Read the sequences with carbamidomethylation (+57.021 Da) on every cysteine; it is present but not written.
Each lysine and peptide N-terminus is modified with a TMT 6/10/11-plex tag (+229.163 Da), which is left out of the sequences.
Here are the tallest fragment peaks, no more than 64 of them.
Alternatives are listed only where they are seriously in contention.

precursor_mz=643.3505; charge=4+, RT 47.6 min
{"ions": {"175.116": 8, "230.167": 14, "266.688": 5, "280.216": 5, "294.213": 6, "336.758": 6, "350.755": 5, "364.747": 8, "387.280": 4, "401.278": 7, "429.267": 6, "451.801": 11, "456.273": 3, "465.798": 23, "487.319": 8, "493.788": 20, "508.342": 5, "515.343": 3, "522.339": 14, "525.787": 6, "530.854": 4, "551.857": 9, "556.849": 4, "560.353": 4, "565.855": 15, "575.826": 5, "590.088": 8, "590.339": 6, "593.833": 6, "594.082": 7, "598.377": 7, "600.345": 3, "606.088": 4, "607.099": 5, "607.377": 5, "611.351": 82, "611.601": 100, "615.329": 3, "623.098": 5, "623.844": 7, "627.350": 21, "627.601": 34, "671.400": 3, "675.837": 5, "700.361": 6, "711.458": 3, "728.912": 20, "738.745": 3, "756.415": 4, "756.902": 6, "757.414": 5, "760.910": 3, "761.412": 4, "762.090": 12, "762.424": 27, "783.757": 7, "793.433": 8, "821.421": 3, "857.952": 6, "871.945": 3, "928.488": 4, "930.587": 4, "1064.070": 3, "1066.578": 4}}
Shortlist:
1. KLTELSM(+15.99)QDEELM(+15.99)KR - 99%
Molecular formula: C101[13C]12H195N24[15N]3O35S2
Mass error: -13.0 ppm
Organism: Mus musculus
Residues whose order the peaks leave open: M7-D9, E10-M13
Fragment assignments: {"parent-CH4SO⁴⁺ M+1": 627.60, "b4²⁺": 465.80, "parent-CH4SO⁴⁺": 627.35, "y6-CH4SO²⁺": 493.79, "b6²⁺": 565.86, "b5²⁺": 522.34, "cleaved tag": 230.17, "y1": 175.12, "b3²⁺": 401.28, "b1²⁺": 294.21, "y6²⁺": 525.79, "y2²⁺": 266.69, "b2²⁺": 350.76, "b6-H2O²⁺": 556.85, "b4": 930.59, "b9²⁺ M+1": 761.41, "y2-NH3": 515.34, "b9²⁺": 760.91}

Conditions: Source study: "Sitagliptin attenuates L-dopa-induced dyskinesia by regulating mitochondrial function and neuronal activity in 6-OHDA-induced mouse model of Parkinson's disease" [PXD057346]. Organism: Mus musculus. Proteins were subjected to digestion with trypsin. The instrument was Orbitrap Exploris 240, and the fragmentation method was HCD.